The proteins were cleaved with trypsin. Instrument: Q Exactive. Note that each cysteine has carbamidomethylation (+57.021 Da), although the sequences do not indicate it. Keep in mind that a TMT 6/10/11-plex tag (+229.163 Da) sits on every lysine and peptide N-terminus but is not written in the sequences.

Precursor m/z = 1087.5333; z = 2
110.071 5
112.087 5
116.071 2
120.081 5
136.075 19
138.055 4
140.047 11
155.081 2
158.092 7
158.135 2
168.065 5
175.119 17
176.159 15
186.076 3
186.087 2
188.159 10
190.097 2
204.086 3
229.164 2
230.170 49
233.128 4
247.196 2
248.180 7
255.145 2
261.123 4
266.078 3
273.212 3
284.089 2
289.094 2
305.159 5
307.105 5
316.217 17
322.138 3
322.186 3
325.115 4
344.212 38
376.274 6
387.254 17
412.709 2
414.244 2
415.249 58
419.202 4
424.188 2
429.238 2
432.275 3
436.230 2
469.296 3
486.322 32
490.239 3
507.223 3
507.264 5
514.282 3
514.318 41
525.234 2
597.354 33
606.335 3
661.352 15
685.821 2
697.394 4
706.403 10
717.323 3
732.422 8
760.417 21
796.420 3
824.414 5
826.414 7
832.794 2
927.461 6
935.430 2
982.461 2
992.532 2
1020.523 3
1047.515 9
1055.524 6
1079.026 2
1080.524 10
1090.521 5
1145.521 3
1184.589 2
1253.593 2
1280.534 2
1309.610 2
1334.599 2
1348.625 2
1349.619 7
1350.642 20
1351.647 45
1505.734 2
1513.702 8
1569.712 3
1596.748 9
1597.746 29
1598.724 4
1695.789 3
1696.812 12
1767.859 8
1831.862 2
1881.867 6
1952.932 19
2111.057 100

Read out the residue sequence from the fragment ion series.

Taking the precursor at m/z 1087.5333 with its charge of 2+, we get a neutral mass of 2173.052 Da.

Start at 19.018 (water plus a proton) and follow the y series from the C-terminus:
y1 175.119: +156.101 = R
y2 322.186: +147.067 = F
y3 436.230: +114.044 = N
y4 507.264: +71.034 = A
y5 606.335: +99.071 = V
y7 826.414: +220.079 = possibly G + Y
y8 927.461: +101.047 = T
y9 1090.521: +163.060 = Y
y10 1253.593: +163.072 = Y
y11 1350.642: +97.049 = P
y12 1513.702: +163.060 = Y
Gap between the last y ion and the whole peptide (MH+): 660.36 = a gap, not read here

b series, N-terminal end first, starting from the mass of a proton (1.007):
b1 344.212: +343.205 = N with the terminal +229.16
b2 415.249: +71.037 = A
b3 514.318: +99.069 = V
b4 661.352: +147.034 = M(+15.99)
b5 824.414: +163.062 = Y
b? 1348.625: +524.211 = a gap, not read here

These singly charged ions give only part of the sequence: NAVM(ox)YPYYT<220.079>VANFR.

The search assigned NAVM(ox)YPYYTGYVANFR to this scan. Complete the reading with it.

220.079 = GY (calculated 220.085)
Whole peptide: calculated 2173.051 Da, measured 2173.052.

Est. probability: 99%
Assigned peaks: {"y1": 175.119, "y2": 322.186, "y3": 436.230, "y4": 507.264, "y5": 606.335, "y7": 826.414, "y8": 927.461, "y9": 1090.521, "y10": 1253.593, "y11": 1350.642, "y12": 1513.702, "b1": 344.212, "b2": 415.249, "b3": 514.318, "b4": 661.352, "b5": 824.414, "b9": 1348.625, "y1-17": 158.092, "y2-17": 305.159, "y3-17": 419.202, "y4-17": 490.239, "y13-64": 1596.748, "b4-64": 597.354, "b5-64": 760.417, "a1": 316.217, "a2": 387.254, "a3": 486.322, "a5": 796.420, "parent-64^2": 1055.524, "parent-17^2": 1079.026, "internal YTG": 322.138, "internal YPY": 424.188, "internal VM(ox)YP": 507.223, "internal PYYT": 525.234, "immonium R-17": 112.087, "immonium F": 120.081, "immonium Y": 136.075, "intact tag": 230.170}